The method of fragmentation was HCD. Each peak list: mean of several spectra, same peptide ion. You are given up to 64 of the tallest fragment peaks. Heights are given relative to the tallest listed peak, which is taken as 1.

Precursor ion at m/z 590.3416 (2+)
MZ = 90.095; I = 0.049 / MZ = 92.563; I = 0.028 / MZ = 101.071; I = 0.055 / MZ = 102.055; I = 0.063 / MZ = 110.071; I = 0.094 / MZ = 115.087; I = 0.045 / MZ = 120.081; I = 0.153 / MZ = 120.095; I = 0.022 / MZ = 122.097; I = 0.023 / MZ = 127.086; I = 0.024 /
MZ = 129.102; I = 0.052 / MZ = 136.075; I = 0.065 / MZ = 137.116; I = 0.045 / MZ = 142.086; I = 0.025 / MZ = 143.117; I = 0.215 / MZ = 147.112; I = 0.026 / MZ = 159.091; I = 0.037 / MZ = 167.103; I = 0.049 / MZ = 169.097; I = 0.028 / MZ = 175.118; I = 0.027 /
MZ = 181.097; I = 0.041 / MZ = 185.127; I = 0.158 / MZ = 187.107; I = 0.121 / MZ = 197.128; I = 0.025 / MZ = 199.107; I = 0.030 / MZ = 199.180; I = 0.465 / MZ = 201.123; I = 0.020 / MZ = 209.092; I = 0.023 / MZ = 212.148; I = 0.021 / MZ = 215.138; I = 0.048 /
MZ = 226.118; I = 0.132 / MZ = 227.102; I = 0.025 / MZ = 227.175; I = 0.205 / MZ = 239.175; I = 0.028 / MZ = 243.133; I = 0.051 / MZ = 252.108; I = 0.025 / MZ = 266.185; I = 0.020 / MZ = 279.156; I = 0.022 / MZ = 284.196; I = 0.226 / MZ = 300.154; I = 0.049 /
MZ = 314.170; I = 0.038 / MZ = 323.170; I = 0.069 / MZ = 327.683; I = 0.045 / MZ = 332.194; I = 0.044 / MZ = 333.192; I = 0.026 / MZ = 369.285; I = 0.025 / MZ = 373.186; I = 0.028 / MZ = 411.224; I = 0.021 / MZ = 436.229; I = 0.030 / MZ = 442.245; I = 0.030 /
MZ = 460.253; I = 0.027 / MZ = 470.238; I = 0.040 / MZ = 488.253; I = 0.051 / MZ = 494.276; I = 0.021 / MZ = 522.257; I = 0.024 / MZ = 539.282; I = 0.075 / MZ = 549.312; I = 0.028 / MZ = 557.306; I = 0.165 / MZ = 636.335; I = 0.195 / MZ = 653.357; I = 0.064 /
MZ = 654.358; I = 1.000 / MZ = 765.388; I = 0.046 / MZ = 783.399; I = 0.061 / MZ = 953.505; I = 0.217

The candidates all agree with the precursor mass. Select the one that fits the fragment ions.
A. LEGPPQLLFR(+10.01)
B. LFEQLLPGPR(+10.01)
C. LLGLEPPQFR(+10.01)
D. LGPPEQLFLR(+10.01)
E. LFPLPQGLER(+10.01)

Option C. Matched b and y fragment ions: 5 for A, 2 for B, 10 for C, 2 for D and 3 for E.

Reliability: 0.99
What each peak is: y5 (654.358), a2 (199.180), b3 (284.196), y8 (953.505), b2 (227.175), y4 (557.306), y1 (185.127), Imm-F (120.081), int PQ (226.118), int PPQ (323.170), Imm-E (102.055), y6 (783.399), Imm-Q (101.071), int LE (243.133), int GLE (300.154), int LE-CO (215.138), y6-H2O (765.388), y5++ (327.683), y2 (332.194), int PPQF (470.238), int EP-CO (199.107), y3-H2O (442.245), int PQF (373.186), y3 (460.253), int EP (227.102), int EP-H2O (209.092), b3-H2O (266.185)